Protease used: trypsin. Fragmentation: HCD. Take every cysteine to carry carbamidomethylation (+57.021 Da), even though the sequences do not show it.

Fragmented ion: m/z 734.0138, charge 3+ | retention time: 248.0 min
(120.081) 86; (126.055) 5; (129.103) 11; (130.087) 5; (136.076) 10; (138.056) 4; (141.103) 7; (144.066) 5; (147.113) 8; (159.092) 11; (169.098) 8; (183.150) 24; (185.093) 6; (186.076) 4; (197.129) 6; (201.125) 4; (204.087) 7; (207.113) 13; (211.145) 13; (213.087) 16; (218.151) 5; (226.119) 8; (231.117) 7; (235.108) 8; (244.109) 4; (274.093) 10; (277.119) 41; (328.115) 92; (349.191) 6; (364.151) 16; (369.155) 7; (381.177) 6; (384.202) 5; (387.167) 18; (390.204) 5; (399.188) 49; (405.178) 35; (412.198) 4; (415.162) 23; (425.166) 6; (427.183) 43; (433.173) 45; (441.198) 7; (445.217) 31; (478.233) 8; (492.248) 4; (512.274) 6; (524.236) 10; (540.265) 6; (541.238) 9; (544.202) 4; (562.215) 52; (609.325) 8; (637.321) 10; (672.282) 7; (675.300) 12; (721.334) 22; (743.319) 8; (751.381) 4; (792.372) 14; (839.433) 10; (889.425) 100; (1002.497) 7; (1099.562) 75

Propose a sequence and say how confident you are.
[-17.0265]-QSSFEIPDDVPLPAGWEMAK (99%)

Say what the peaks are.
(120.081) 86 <immonium F>; (126.055) 5 <unassigned>; (129.103) 11 <y1-H2O>; (130.087) 5 <y1-NH3>; (136.076) 10 <unassigned>; (138.056) 4 <unassigned>; (141.103) 7 <internal-PA-CO>; (144.066) 5 <unassigned>; (147.113) 8 <y1>; (159.092) 11 <immonium W>; (169.098) 8 <internal-PA>; (183.150) 24 <internal-IP-CO>; (185.093) 6 <internal-PD-CO>; (186.076) 4 <unassigned>; (197.129) 6 <internal-VP>; (201.125) 4 <y2-NH3>; (204.087) 7 <unassigned>; (207.113) 13 <internal-SF-CO>; (211.145) 13 <internal-IP>; (213.087) 16 <internal-PD>; (218.151) 5 <y2>; (226.119) 8 <internal-PAG>; (231.117) 7 <unassigned>; (235.108) 8 <internal-SF>; (244.109) 4 <internal-GW>; (274.093) 10 <unassigned>; (277.119) 41 <internal-FE>; (328.115) 92 <internal-PDD>; (349.191) 6 <y3>; (364.151) 16 <internal-SFE>; (369.155) 7 <unassigned>; (381.177) 6 <unassigned>; (384.202) 5 <unassigned>; (387.167) 18 <unassigned>; (390.204) 5 <internal-FEI>; (399.188) 49 <unassigned>; (405.178) 35 <a4>; (412.198) 4 <internal-PAGW>; (415.162) 23 <b4-H2O>; (425.166) 6 <unassigned>; (427.183) 43 <internal-PDDV>; (433.173) 45 <b4>; (441.198) 7 <internal-IPDD>; (445.217) 31 <y8++>; (478.233) 8 <y4>; (492.248) 4 <unassigned>; (512.274) 6 <unassigned>; (524.236) 10 <internal-PDDVP>; (540.265) 6 <unassigned>; (541.238) 9 <internal-PAGWE>; (544.202) 4 <b5-H2O>; (562.215) 52 <b5>; (609.325) 8 <unassigned>; (637.321) 10 <internal-PDDVPL>; (672.282) 7 <internal-PAGWEM>; (675.300) 12 <b6>; (721.334) 22 <y6>; (743.319) 8 <unassigned>; (751.381) 4 <unassigned>; (792.372) 14 <y7>; (839.433) 10 <unassigned>; (889.425) 100 <y8>; (1002.497) 7 <unassigned>; (1099.562) 75 <y10>

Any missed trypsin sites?
None present.

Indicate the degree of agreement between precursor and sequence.
Theory gives m/z 734.0138; the error is then +0.1 ppm.